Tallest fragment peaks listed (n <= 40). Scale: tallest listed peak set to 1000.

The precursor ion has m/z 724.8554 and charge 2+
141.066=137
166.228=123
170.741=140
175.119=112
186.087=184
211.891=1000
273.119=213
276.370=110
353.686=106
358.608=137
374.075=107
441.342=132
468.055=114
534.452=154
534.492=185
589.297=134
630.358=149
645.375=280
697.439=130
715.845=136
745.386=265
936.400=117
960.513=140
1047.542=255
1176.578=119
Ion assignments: 630.358 is y6 | 745.386 is y7 +D | 960.513 is y9 +SK | 1047.542 is y10 +S | 1176.578 is y11 +E | 186.087 is b2 +AN | 273.119 is b3 +S | 715.845 is prec-H2O++
Best hit: ANSESSKDGLNQAK 90%
Modifications: none
Chemical formula: C57H97N19O25
Backbone bonds with an ion: 6 of 13
Protein match: Wings apart-like protein homolog (Wapl, Q65Z40)
Residues: 333-346
Taxon: Mus musculus
Observed mass: 1447.696 Da

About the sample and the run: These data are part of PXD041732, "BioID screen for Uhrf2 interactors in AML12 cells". Organism: Mus musculus. The sample: strain: AML12; material: hepatocyte cell line cells; genotype: doxycycline-inducible Uhrf2-BioID; treatment: doxycycline + MG-132; dose: doxycycline 10 ug/ml, MG-132 5 uM; medium: DMEM, 10% FBS, 1% penicillin/streptomycin, 50 uM biotin; extract: streptavidin pull-down of biotinylated proteins. enzyme=trypsin. The measurements were made on Q Exactive HF.